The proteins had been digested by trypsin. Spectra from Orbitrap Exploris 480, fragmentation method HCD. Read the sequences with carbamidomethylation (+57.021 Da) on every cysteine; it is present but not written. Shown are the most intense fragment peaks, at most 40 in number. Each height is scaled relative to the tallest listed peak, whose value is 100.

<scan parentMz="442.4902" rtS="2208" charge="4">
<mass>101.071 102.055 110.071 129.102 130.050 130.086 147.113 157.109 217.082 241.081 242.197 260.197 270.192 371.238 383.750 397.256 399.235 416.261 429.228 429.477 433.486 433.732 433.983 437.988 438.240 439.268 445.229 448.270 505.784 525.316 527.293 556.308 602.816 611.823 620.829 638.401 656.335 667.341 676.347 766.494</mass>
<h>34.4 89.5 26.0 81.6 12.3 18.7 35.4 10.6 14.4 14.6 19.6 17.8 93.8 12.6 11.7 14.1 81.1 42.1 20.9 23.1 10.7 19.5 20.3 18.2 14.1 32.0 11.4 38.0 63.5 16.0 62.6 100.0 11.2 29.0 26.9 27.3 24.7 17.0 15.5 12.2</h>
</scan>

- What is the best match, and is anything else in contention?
  RLEQETDEKIQHLK
ID confidence: 99%

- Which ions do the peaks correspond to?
  101.07: imm(Q), 102.06: imm(E), 110.07: imm(H), 129.10: y1-H2O, 130.09: y1-NH3, 147.11: y1, 217.08: internal TD, 242.20: a2, 260.20: y2, 270.19: b2, 371.24: a3, 383.75: y6^2, 397.26: y3, 399.24: b3, 437.99: parent-H2O^4, 438.24: parent-H2O^4 iso1, 439.27: y7-H2O^2, 448.27: y7^2, 505.78: y8^2, 525.32: y4, 527.29: b4, 556.31: y9^2, 611.82: y10-H2O^2, 620.83: y10^2, 638.40: y5, 656.34: b5, 676.35: y11-NH3^2, 766.49: y6

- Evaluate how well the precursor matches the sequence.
  theoretical_mz=442.4903; error=-0.3 ppm.

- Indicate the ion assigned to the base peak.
  m/z 556.308 is assigned as y9^2, that is, the last 9 residues (TDEKIQHLK), charge 2+.

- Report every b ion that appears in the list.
  b2, b3, b4 and b5.

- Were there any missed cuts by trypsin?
  2: after R1 and K9.